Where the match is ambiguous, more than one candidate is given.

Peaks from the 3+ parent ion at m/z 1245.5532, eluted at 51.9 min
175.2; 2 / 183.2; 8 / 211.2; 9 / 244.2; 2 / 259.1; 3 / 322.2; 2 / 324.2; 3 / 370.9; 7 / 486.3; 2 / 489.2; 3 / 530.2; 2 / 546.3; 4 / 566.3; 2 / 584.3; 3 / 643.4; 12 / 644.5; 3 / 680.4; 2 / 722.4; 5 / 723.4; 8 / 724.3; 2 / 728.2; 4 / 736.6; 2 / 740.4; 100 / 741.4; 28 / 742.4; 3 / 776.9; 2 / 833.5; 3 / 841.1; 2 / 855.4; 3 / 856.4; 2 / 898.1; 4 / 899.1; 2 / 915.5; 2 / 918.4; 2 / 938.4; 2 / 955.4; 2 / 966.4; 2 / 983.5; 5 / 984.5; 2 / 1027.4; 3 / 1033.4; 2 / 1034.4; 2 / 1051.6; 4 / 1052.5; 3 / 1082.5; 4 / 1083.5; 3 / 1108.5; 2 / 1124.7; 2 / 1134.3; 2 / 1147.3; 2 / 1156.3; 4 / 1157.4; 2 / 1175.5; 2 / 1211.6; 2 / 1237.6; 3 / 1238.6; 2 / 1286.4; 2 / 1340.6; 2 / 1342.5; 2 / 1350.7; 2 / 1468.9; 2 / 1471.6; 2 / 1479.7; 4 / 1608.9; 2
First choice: LPLPDDREDGELEEGELEDDGAEEVQDPPGGQER
How sure: very high
Mods: none; Calculated mass: 3733.6351 Da; Precursor error: +0.7 ppm; Intensity explained: 78%; Cleavages seen: 19 of 33; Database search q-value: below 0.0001; Measured neutral mass: 3733.638 Da; Order taken from the database: L1-P2, P4-D9, E14-G15, L17-A22, G31-E33
Fragment assignments: [(175.2, "y1 +R"), (489.2, "y4 +GQE"), (546.3, "y5 +G"), (643.4, "y6 +P"), (740.4, "y7 +P"), (370.9, "y7^2"), (855.4, "y8 +D"), (983.5, "y9 +Q"), (1082.5, "y10 +V"), (1211.6, "y11 +E"), (1340.6, "y12 +E"), (211.2, "b2 +LP"), (324.2, "b3 +L"), (1051.6, "b9"), (1108.5, "b10 +G"), (1237.6, "b11 +E"), (1350.7, "b12 +L"), (1479.7, "b13 +E"), (833.5, "b15^2 +EG"), (898.1, "b16^2 +E"), (722.4, "y7-H2O"), (723.4, "y7-NH3"), (183.2, "a2"), (644.5, "y6 iso1"), (724.3, "y7-NH3 iso1"), (741.4, "y7 iso1"), (856.4, "y8 iso1"), (984.5, "y9 iso1"), (1052.5, "b9 iso1"), (1083.5, "y10 iso1"), (1238.6, "b11 iso1")]

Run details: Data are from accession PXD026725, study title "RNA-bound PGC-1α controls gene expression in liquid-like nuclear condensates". Origin (species): Mus musculus. The enzyme used for digestion was trypsin. Fragment masses are of low resolution, good to about 0.5 m/z.